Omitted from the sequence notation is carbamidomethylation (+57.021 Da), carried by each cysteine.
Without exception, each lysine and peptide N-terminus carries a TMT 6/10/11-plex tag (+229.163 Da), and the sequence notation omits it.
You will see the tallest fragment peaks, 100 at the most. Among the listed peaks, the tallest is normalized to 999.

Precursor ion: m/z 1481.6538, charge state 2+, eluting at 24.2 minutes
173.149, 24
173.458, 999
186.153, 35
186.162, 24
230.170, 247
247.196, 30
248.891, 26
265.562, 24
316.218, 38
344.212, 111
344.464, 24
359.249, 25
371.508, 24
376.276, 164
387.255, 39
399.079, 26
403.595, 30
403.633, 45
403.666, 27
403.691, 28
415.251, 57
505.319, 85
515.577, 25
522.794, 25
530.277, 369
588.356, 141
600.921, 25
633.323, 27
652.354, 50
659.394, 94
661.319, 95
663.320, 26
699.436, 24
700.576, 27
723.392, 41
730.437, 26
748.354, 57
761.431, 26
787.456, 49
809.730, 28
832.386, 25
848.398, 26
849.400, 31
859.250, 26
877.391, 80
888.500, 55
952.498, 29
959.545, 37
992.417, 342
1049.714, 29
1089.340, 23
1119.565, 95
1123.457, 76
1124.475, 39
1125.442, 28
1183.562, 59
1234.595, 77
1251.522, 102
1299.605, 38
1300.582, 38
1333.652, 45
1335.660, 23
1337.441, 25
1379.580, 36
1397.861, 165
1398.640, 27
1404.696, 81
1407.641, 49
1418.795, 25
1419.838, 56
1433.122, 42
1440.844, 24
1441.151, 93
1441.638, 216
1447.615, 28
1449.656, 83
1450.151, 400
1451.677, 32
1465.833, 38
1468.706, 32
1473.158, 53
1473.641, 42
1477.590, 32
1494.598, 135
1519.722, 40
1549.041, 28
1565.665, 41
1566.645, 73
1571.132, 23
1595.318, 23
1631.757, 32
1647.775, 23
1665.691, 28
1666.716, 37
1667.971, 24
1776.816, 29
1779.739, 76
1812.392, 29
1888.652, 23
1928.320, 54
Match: NADMSEDMQQDAVDCATQAM[Oxidation]EK, secure, 99%
Formula: C111[13C]8H194N30[15N]2O47S4
Mass error: +2.2 ppm
Explained intensity: 46%
Cleavages seen: 17 of 21
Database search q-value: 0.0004
Protein match: Dynein light chain 2, cytoplasmic (DYNLL2, Q96FJ2)
Matched peaks:
376.28 y1
505.32 y2
652.35 y3
723.39 y4
952.50 y6
1183.56 y8
1468.71 y11
344.21 b1
415.25 b2
530.28 b3
661.32 b4
748.35 b5
877.39 b6
992.42 b7
1123.46 b8
1251.52 b9
1379.58 b10
1494.60 b11
1779.74 b14
359.25 y1-17
588.36 y3-64
659.39 y4-64
787.46 y5-64
888.50 y6-64
1119.57 y8-64
1234.60 y9-64
1404.70 y11-64
1451.68 y11-17
1519.72 y12-64
1477.59 b11-17
316.22 a1
387.26 a2
633.32 a4
849.40 a6
1449.66 parent-64^2
230.17 tag ion

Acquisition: The origin of the sample is Homo sapiens. The sample: material: sperm from semen; clinical group: normal. The proteins underwent trypsin digestion. The fragmentation method was HCD, and the measurements were made on Orbitrap Fusion.